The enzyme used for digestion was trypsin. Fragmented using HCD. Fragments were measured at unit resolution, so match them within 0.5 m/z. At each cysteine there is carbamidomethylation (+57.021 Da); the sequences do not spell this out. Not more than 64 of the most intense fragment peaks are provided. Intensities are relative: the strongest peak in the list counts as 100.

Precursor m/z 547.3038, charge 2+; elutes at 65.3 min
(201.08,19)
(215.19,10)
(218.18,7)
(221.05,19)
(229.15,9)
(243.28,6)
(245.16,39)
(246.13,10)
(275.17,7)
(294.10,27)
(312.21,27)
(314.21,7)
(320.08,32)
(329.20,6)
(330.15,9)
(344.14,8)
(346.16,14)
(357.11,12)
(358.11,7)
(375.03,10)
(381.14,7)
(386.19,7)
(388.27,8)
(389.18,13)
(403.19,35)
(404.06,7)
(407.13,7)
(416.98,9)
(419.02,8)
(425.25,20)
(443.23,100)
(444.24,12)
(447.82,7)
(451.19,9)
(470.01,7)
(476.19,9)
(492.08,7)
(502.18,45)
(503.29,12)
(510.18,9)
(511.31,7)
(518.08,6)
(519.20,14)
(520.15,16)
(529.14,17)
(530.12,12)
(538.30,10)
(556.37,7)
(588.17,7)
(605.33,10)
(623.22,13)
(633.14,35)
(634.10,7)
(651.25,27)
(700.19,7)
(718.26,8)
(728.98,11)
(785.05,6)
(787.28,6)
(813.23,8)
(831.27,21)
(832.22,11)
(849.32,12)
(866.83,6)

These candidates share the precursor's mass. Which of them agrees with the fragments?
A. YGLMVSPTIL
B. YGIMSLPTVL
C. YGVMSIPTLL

The peptide is YGVMSIPTLL (C). b and y ions that find a matching peak: 7 for A, 1 for B and 10 for C.

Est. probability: 99%
Marked peaks:
221.05	b2
245.16	y2
320.08	b3
346.16	y3
425.25	y4-H2O
443.23	y4
444.24	y4 13C
451.19	b4
510.18	a5
520.15	b5-H2O
556.37	y5
651.25	b6
831.27	b8-H2O
832.22	b8-H2O 13C
849.32	b8